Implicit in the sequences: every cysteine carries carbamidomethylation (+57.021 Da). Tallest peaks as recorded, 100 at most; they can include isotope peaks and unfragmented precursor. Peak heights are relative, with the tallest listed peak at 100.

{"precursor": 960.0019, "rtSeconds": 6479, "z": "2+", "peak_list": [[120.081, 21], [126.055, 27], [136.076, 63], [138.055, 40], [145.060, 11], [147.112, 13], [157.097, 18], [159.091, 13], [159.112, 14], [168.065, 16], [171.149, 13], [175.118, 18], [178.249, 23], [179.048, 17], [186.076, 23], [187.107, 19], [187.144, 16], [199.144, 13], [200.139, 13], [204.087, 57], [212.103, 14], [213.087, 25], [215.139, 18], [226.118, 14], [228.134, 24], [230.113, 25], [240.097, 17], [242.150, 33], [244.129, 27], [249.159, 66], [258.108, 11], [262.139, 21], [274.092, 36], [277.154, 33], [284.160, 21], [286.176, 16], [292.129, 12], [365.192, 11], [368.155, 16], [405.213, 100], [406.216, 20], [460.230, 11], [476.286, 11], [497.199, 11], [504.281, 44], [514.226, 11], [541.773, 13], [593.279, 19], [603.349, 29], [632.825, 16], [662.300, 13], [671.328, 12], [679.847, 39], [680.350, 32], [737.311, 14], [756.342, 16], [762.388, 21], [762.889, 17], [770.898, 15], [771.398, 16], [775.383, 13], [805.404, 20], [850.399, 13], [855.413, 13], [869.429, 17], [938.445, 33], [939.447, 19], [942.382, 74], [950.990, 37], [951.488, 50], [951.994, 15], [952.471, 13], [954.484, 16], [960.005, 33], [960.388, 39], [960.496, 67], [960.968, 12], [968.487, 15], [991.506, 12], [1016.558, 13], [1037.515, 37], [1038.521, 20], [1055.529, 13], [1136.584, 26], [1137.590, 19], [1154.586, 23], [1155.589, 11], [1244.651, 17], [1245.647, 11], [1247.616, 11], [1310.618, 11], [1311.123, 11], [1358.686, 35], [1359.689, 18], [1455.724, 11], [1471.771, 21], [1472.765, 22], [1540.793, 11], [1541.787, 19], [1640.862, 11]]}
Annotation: b3 (405.213) | a2 (249.159) | immonium Y (136.076) | parent-NH3^2 (951.488) | b4 (504.281) | b11^2 (679.847) | parent-H2O^2 (950.990) | b11 (1358.686) | b2 (277.154) | parent^2 (960.005) | b11^2+i (680.350) | b5 (603.349) | y3-H2O (244.129) | b12+i (1472.765) | b12 (1471.771) | y3 (262.139) | b3+i (406.216) | b13-NH3 (1541.787) | b11+i (1359.689) | b10 (1244.651) | y8-H2O (771.398) | internal SVV (286.176) | b13-H2O^2 (770.898) | parent-NH3^2+i (951.994) | b8 (1016.558) | b11-NH3^2 (671.328) | b13-H2O (1540.793) | b10+i (1245.647) | y2-H2O (145.060) | internal LHN (365.192) | a4 (476.286)
Peptide call: YIQVVYLHNNNISVVGS
How sure: 99%
Competing matches: n/a
Modified residues: none | Formula: C87H135N23O26 | Cleavages seen: 9 of 16 | Protein match: Decorin (DCN, P07585) | Species: Homo sapiens | Measured neutral mass: 1917.989 Da | Termini: one end was not made by the enzyme

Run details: organism=Homo sapiens. Conditions of this sample: material: intervertebral disc; extract: 4M guanidine hydrochloride extract, tryptic peptides; fraction: high pH reversed-phase fraction 2. Digestion: trypsin. The mass spectrometer used was Orbitrap Fusion Lumos, with HCD as the fragmentation method.